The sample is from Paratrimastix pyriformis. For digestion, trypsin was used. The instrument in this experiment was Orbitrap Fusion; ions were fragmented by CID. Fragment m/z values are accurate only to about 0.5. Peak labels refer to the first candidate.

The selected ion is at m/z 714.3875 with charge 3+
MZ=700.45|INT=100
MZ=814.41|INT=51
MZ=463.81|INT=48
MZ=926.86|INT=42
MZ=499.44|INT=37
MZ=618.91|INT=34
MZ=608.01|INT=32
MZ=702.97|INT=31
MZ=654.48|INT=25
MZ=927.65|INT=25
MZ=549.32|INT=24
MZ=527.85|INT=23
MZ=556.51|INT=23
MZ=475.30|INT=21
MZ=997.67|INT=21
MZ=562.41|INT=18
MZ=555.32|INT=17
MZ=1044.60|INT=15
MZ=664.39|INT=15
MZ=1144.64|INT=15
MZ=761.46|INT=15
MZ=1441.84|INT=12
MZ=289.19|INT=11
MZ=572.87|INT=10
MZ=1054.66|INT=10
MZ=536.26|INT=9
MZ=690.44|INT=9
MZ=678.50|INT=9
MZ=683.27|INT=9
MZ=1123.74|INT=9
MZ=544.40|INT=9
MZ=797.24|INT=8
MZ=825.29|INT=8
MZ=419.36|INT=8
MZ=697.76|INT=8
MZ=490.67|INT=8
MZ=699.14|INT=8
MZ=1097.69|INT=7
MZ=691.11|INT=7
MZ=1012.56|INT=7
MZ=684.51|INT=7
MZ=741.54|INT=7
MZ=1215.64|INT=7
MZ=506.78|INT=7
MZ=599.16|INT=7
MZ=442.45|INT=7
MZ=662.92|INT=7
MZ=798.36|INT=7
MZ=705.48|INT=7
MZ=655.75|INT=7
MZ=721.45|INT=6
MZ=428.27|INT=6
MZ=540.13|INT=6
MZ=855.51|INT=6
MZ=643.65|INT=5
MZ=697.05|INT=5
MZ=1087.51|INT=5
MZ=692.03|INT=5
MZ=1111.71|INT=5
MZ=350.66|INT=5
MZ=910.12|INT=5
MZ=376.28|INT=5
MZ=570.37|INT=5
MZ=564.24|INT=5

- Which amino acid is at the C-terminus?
  R = arginine.

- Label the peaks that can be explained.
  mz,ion
700.45,y5+
814.41,y6+
463.81,b7++
926.86,b15++
499.44,b8++
608.01,b10++
654.48,b4+
527.85,b9++
475.30,y3+
997.67,b8+
555.32,b3+
664.39,b11++
1144.64,y9+
1441.84,b12+
289.19,y2+
572.87,y9++
1054.66,b9+
683.27,y5-NH3+
544.40,y8++
741.54,b5+
1215.64,y10+
442.45,b2+
721.45,b12++
855.51,b6+
1087.51,y8+
350.66,y5++

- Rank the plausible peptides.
  1. [TMT6plex]-VLIVSNAAGC[Carbamidomethyl]LNPQWNR: 99%

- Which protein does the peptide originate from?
  purine-nucleoside phosphorylase (PAPYR_1959, A0ABQ8UQF9), residues 124 to 140.

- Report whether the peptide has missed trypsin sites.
  Count: 0.

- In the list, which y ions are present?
  y2, y3, y5, y6, y8, y9 and y10.